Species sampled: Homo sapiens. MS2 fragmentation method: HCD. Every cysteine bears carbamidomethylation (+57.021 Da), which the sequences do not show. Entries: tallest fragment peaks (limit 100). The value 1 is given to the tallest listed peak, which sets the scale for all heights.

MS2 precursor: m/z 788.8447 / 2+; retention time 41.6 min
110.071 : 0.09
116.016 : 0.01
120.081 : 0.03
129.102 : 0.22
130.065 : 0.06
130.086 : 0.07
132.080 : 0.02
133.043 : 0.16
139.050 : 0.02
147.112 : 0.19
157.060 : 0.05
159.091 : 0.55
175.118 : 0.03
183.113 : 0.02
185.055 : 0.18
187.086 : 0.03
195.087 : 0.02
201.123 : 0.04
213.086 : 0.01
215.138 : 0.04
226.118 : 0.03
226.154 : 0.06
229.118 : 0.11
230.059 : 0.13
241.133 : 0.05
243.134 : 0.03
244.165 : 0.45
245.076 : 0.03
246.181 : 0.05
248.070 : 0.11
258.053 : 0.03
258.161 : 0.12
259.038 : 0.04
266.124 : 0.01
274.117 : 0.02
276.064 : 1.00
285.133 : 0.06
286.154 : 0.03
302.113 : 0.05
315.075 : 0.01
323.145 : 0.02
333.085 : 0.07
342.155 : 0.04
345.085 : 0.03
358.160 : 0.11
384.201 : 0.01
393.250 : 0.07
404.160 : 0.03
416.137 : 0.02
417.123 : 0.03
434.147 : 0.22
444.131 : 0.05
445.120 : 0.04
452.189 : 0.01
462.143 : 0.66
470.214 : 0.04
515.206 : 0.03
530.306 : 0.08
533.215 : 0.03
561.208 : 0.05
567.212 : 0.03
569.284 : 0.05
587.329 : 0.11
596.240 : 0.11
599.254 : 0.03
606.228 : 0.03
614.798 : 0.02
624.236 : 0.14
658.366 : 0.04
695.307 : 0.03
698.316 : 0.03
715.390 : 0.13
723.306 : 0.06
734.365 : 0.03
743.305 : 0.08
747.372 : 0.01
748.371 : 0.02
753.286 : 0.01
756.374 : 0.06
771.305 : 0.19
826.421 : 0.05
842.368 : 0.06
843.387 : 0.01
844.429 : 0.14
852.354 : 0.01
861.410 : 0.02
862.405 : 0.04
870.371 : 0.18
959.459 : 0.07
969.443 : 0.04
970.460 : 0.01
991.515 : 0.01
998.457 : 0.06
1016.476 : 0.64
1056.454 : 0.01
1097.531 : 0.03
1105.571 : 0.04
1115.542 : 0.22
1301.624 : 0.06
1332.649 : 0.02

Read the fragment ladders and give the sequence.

The precursor is at m/z 788.8447, its charge is 2+, and its neutral mass is 1575.675 Da.

From a start of water plus a proton (19.018), the y ions read from the C-terminal end:
y1 147.112: +128.094 = K
y2 246.181: +99.069 = V
y3 393.250: +147.069 = F
y4 530.306: +137.056 = H
y5 587.329: +57.023 = G
y6 658.366: +71.037 = A
y7 715.390: +57.024 = G
y8 844.429: +129.039 = E
y9 959.459: +115.030 = D
y10 1016.476: +57.017 = G
y11 1115.542: +99.066 = V
y12 1301.624: +186.082 = W
Subtract the last y ion from the whole peptide (MH+): 275.06 = a gap, perhaps C(+57.02) + D

Here is the b series, read from the N-terminus and starting from a proton (1.007):
b2 276.064: +275.057 = a gap, perhaps C(+57.02) + D
b3 462.143: +186.079 = W
b4 561.208: +99.065 = V

These singly charged ions give only part of the sequence: <gap 275.057>WVGDEGAGHFVK.

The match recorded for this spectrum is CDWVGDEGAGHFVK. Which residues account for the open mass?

Gap 275.057 -> C(cam)D (275.058)
Total: 1575.678 Da calculated, 1575.675 Da from the precursor.

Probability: 0.99
Fragment ions: 147.112: y1+ | 246.181: y2+ | 393.250: y3+ | 530.306: y4+ | 587.329: y5+ | 658.366: y6+ | 715.390: y7+ | 844.429: y8+ | 959.459: y9+ | 1016.476: y10+ | 1115.542: y11+ | 1301.624: y12+ | 276.064: b2+ | 462.143: b3+ | 561.208: b4+ | 129.102: y1-H2O+ | 130.086: y1-NH3+ | 826.421: y8-H2O+ | 998.457: y10-H2O+ | 1097.531: y11-H2O+ | 258.053: b2-H2O+ | 444.131: b3-H2O+ | 133.043: a1+ | 248.070: a2+ | 434.147: a3+ | 533.215: a4+ | 195.087: int GH | 245.076: int DE | 258.161: int WV-CO | 266.124: int AGH | 274.117: int DW-CO | 285.133: int HF | 286.154: int WV | 302.113: int DW | 323.145: int GAGH | 342.155: int GHF | 384.201: int HFV | 110.071: H immonium | 120.081: F immonium | 159.091: W immonium